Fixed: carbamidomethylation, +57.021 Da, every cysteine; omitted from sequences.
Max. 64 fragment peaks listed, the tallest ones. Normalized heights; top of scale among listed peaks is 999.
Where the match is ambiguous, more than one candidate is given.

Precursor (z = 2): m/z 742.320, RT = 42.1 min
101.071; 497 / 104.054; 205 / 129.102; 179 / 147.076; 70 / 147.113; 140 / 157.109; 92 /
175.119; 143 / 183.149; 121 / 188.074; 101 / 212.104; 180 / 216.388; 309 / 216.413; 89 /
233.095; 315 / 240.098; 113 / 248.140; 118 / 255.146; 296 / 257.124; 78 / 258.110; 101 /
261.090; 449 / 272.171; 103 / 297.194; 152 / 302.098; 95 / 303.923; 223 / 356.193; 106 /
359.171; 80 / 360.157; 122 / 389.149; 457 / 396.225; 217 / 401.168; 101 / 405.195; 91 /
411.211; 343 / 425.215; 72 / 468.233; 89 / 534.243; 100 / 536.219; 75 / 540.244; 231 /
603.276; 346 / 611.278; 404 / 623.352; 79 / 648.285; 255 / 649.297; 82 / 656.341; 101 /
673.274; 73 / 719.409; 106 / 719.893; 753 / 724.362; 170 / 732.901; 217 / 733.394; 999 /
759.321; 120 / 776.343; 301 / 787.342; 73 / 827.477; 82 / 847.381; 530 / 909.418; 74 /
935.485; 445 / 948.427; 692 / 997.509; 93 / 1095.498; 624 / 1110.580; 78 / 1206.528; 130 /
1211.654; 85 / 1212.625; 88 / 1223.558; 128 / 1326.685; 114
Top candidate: MEQFTAQNEEEK 0.99
Modified residues: none | Elemental formula: C61H94N16O25S | Calculated monoisotopic mass: 1482.6297 Da | Cleavages seen: 9 of 11 | Source protein: Synaptopodin-2 (Synpo2, Q91YE8) | Protein positions: 495-506 | Taxon: Mus musculus | Observed mass: 1482.625 Da | Residues the ladder does not order: M1-E2
Labelled peaks: 948.427 = y8; 1095.498 = y9; 847.381 = y7; 101.071 = immonium Q; 389.149 = b3; 261.090 = b2; 603.276 = y10-18^2; 233.095 = a2; 776.343 = y6; 648.285 = y5; 104.054 = immonium M; 129.102 = y1-18; 147.113 = y1; 1206.528 = y10-17; 1223.558 = y10; 759.321 = y6-17; 534.243 = y4; 405.195 = y3; 536.219 = b4

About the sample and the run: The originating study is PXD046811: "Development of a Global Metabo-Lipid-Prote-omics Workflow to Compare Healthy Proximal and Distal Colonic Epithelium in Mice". The analysed material came from Mus musculus. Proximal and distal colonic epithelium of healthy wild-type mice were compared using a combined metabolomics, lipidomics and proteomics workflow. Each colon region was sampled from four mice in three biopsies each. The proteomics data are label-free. Protein digestion was performed with trypsin. Spectra were acquired by HCD fragmentation; the instrument was Q Exactive HF-X.